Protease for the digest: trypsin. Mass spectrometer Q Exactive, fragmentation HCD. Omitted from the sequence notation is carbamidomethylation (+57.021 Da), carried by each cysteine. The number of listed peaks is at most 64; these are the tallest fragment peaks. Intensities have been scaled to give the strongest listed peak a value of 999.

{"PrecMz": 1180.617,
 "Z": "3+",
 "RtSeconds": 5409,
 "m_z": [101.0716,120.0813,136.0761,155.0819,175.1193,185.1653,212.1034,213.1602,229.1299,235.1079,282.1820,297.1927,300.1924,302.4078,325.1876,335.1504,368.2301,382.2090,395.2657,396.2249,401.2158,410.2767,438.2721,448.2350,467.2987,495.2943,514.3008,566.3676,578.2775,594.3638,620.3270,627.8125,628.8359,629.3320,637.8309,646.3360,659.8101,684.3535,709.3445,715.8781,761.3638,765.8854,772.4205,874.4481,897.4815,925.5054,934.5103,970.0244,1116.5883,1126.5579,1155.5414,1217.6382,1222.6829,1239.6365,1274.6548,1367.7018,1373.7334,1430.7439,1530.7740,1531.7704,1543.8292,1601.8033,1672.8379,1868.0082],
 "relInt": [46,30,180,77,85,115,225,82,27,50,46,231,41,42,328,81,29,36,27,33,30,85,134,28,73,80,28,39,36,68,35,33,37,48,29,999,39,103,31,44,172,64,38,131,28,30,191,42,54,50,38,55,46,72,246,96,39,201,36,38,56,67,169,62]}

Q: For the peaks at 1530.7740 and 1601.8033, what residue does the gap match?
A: The observed gap, 71.0293, agrees with the residue mass of alanine (A), 71.0371.

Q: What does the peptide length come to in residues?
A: It contains 32 residues.

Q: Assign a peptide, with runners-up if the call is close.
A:
  IVSLFAEHNDLQYAAPGGLIGVGTK(+114.04)IDPTLCR: 0.99

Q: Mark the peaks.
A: 175.1193 [y1], 335.1504 [y2], 448.2350 [y3], 646.3360 [y5], 761.3638 [y6], 874.4481 [y7], 1116.5883 [y8], 1217.6382 [y9], 1274.6548 [y10], 637.8309 [y10(2+)], 1373.7334 [y11], 1430.7439 [y12], 715.8781 [y12(2+)], 1543.8292 [y13], 772.4205 [y13(2+)], 1868.0082 [y17], 934.5103 [y17(2+)], 970.0244 [y18(2+)], 213.1602 [b2], 300.1924 [b3], 897.4815 [b8], 1126.5579 [b10], 1239.6365 [b11], 620.3270 [b11(2+)], 1367.7018 [b12], 684.3535 [b12(2+)], 1530.7740 [b13], 765.8854 [b13(2+)], 1601.8033 [b14], 1672.8379 [b15], 925.5054 [y17-H2O(2+)], 282.1820 [b3-H2O], 395.2657 [b4-H2O], 185.1653 [a2], 155.0819 [int PG], 212.1034 [int PGG], 235.1079 [int YA], 325.1876 [int PGGL], 401.2158 [int GTK(+114.04)], 438.2721 [int PGGLI], 495.2943 [int PGGLIG], 514.3008 [int GTK(+114.04)I], 101.0716 [immonium Q], 120.0813 [immonium F], 136.0761 [immonium Y], 1531.7704 [b13+i]

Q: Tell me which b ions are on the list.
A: b2, b3, b8, b10, b11, b12, b13, b14 and b15.

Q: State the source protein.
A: Eukaryotic translation initiation factor 2 subunit 3B (EIF2S3B, Q2VIR3), residues 318 to 349; it is shared, with other genes numbering 1.

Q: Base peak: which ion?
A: The ion y5 gives the peak at m/z 646.3360; it corresponds to the last 5 residues (PTLCR), charge 1+.